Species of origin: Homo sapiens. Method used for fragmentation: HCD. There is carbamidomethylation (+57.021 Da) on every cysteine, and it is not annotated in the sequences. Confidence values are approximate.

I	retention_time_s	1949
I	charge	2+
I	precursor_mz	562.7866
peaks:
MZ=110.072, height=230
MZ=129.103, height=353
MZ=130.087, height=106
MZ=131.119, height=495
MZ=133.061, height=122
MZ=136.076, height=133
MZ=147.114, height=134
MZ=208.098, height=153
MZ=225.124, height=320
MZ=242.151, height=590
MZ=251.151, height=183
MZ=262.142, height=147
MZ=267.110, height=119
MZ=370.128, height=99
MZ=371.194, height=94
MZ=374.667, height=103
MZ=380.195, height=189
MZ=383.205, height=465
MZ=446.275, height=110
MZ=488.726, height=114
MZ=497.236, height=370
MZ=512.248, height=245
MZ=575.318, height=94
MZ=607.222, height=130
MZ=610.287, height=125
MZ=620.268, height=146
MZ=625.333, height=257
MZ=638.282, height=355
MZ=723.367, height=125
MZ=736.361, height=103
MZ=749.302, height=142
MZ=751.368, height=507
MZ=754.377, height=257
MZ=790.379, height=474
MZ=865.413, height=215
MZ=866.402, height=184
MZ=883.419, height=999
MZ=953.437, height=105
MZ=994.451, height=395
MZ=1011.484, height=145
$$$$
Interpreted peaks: 133.061 -> y1 | 383.205 -> y3 | 512.248 -> y4 | 625.333 -> y5 | 754.377 -> y6 | 883.419 -> y7 | 1011.484 -> y8 | 242.151 -> b2 | 371.194 -> b3 | 736.361 -> y6-H2O | 865.413 -> y7-H2O | 994.451 -> y8-NH3 | 497.236 -> y8-H2O^2+ | 225.124 -> b2-NH3 | 251.151 -> int(HL) | 267.110 -> int(EH) | 380.195 -> int(LEH) | 110.072 -> imm(H)
Sequences that fit:
1. IQEELEHLN - 0.99
Elemental formula: C48H77N13O18
Intensity explained: 55%
Bond coverage: 7 of 8
Organism: Homo sapiens
Measured neutral mass: 1123.559 Da